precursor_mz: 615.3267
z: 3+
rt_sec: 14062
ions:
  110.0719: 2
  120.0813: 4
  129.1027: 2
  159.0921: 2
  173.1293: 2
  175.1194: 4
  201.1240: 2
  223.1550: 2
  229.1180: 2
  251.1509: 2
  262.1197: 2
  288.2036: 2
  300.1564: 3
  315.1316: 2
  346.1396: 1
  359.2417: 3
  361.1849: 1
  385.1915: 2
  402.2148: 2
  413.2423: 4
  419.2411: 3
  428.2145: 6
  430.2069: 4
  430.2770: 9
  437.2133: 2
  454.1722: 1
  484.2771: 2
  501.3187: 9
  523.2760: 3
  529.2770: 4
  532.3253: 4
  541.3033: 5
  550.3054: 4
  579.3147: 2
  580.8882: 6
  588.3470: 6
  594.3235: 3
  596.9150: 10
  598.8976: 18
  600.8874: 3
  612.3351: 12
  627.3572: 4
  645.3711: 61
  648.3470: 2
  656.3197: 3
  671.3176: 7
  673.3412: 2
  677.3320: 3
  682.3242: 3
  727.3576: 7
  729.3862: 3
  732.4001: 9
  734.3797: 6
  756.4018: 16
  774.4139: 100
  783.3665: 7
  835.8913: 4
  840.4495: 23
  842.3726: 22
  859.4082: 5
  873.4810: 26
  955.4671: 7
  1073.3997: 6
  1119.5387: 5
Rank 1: LAQDLALDMVEGSAALAR
Conf.: 98%
Other possibilities: nothing close
Mass error: +4.0 ppm; Matched intensity: 62%; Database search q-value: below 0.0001; Measured neutral mass: 1842.958 Da; Stretches of unproven order: L1-D4, L16-A17
What each peak is:
* 175.1194 = y1
* 359.2417 = y3
* 430.2770 = y4
* 501.3187 = y5
* 588.3470 = y6
* 645.3711 = y7
* 774.4139 = y8
* 873.4810 = y9
* 1119.5387 = y11
* 428.2145 = b4
* 541.3033 = b5
* 612.3351 = b6
* 840.4495 = b8
* 627.3572 = y7-H2O
* 756.4018 = y8-H2O
* 594.3235 = b6-H2O
* 201.1240 = internal DL-CO
* 229.1180 = internal DL
* 300.1564 = internal DLA
* 315.1316 = internal AQD
* 413.2423 = internal DLAL

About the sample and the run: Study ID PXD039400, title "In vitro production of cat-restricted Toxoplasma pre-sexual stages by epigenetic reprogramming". Species in the dataset: Homo sapiens and Toxoplasma gondii RH. Experimental condition: strain: RH AP2XII-1 mAID / AP2XI-2 mAID; material: infected human foreskin fibroblast cells; genotype: AP2XII-1 and AP2XI-2 conditional double knockdown (auxin-inducible degron); treatment: indole-3-acetic acid (AP2 depletion); time: 48 h; medium: DMEM with 10% fetal bovine serum. The protein sample was treated with trypsin for digestion. Measured on Q Exactive HF.